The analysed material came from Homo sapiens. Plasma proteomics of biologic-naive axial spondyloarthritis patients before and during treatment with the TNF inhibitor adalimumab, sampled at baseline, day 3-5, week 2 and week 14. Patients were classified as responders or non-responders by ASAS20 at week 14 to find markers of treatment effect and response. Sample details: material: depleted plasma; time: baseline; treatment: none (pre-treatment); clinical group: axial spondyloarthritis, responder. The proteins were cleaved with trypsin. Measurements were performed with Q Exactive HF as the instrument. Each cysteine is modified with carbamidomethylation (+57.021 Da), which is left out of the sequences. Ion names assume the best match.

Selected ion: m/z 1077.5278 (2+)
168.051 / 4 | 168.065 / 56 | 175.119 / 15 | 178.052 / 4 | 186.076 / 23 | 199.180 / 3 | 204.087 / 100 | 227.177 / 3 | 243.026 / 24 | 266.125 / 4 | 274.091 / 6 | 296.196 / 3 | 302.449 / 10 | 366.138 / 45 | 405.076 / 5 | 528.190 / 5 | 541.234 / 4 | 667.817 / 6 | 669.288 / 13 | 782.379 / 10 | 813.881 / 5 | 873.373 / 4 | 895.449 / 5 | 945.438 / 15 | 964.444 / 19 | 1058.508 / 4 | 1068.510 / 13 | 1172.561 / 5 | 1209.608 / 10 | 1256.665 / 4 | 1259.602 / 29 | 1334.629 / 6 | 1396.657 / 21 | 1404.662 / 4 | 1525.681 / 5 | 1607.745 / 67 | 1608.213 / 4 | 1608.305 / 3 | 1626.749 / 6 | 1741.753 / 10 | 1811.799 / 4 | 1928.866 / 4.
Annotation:
y1 +R 175.12
y5 541.23
y6 +Q 669.29
y7 +L 782.38
y8 +Y 945.44
y9 +I 1058.51
y10 +N 1172.56
y11 +S 1259.60
y12 +H 1396.66
y13 +E 1525.68
y14 +T 1626.75
y14++ 813.88
y15 +D 1741.75
y17++ +SV 964.44
b2 +LI 227.18
b8 895.45
b11 +SNI 1209.61
b3-H2O 296.20
a2 199.18
p-H2O++ 1068.51
Rank 1: LISVDTEHSNIYLQN(-17.03)GPDR (about even, 55%); or LISVDTEHSNIYLQ(-17.03)NGPDR (less likely, 15%); or another sequence or form (less likely, 30%)
The doubt is over which residue is modified.